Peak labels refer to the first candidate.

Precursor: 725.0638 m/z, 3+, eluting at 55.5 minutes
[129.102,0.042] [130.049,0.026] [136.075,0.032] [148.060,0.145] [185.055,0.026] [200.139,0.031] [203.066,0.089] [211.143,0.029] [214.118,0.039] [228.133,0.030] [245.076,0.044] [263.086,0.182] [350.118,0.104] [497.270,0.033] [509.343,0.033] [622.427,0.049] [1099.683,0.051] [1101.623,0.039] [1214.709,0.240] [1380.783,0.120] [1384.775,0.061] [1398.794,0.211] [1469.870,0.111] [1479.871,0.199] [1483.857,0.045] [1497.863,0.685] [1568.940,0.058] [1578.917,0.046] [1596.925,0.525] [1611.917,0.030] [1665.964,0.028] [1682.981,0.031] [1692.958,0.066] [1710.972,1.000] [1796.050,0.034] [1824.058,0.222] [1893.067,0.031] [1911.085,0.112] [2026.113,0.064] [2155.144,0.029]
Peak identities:
ion	m/z
b16	1710.972
b14	1497.863
b15	1596.925
b11	1214.709
b17	1824.058
b13	1398.794
y2	263.086
y1	148.060
b13-H2O	1380.783
b18	1911.085
a14	1469.870
y3	350.118
internal-SD	203.066
b16-H2O	1692.958
b19	2026.113
a15	1568.940
b10	1099.683
b6	622.427
b15-H2O	1578.917
y2-H2O	245.076
internal-VN	214.118
a17	1796.050
internal-PSVVN	497.270
b5	509.343
imm Y	136.075
b18-H2O	1893.067
internal-KA	200.139
a16	1682.981
internal-NI	228.133
b2	211.143
y1-H2O	130.049
internal-SD-H2O	185.055
Potential peptides:
* IPVKALKYSVDPSVVNISDE 99%
Chemical formula: C98H161N23O32
Theoretical neutral mass: 2172.1678 Da
Mass error: +0.8 ppm
Matched intensity: 90%
Cleavages seen: 12 of 19
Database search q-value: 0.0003
Protein: Anion exchange protein (SLC4A7, A0A3Q1MXN1)
Protein positions: 1184-1203
Organism: Bos taurus
Observed mass: 2172.170 Da

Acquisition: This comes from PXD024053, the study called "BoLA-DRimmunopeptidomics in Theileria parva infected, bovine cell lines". Taxon: Bos taurus. The peptides were analyzed without enzymatic digestion.